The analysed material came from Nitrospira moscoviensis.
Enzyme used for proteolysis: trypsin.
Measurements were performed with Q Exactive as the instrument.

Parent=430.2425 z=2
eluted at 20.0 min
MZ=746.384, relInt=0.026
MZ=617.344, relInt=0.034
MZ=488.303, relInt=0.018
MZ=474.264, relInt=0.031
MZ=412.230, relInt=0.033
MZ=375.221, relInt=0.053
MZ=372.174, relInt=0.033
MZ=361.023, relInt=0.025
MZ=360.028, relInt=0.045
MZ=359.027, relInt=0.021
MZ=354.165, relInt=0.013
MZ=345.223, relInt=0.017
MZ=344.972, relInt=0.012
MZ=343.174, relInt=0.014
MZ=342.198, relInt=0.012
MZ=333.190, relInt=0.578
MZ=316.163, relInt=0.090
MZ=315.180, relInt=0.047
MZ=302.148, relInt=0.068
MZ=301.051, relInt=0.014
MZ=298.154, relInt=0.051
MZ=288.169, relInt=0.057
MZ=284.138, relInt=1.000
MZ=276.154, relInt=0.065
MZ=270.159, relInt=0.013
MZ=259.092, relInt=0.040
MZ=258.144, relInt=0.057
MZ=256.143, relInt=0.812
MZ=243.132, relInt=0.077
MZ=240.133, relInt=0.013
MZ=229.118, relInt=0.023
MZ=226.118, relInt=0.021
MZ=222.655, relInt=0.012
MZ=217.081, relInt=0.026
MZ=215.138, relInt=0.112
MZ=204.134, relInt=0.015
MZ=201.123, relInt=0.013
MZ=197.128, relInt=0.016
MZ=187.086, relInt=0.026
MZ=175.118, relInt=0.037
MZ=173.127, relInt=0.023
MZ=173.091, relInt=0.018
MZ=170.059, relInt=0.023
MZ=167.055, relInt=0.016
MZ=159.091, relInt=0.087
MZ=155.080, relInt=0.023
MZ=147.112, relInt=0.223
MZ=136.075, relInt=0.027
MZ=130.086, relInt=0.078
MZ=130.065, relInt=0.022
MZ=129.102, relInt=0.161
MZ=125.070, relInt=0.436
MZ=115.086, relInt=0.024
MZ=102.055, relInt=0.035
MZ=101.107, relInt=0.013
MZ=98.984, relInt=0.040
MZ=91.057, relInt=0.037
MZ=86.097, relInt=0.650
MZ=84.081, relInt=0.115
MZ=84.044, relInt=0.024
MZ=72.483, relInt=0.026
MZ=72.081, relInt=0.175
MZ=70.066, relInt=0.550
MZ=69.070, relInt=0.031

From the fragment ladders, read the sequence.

The precursor at m/z 430.2425 with charge 2+ has a neutral mass of 858.470 Da.

y ladder as read from the C-terminus, with water plus a proton (19.018) as the base:
y1 147.112: +128.094 = K
y2 276.154: +129.042 = E
y3 375.221: +99.067 = V
y4 488.303: +113.082 = L/I
y5 617.344: +129.041 = E
y6 746.384: +129.040 = E
Delta (MH+ - last y): 113.09 = L/I

Reading the b ions from the N-terminus, with a proton (1.007) as the start:
b2 243.132: +242.125 = a gap, perhaps E + L/I, or K + N
b3 372.174: +129.042 = E

Matched to IEEIVEK, 858.470 Da calc. The mass differences alone cannot distinguish L from I.

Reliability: 99%
Annotation:
- 86.097: L/I immonium
- 147.112: y1
- 72.081: V immonium
- 129.102: y1-H2O
- 84.081: K-NH3 immonium
- 215.138: a2
- 130.086: y1-NH3
- 243.132: b2
- 276.154: y2
- 258.144: y2-H2O
- 375.221: y3
- 102.055: E immonium
- 617.344: y5
- 372.174: b3
- 746.384: y6
- 84.044: E-H2O immonium
- 488.303: y4
- 354.165: b3-H2O
- 101.107: K immonium
- 342.198: internal-EIV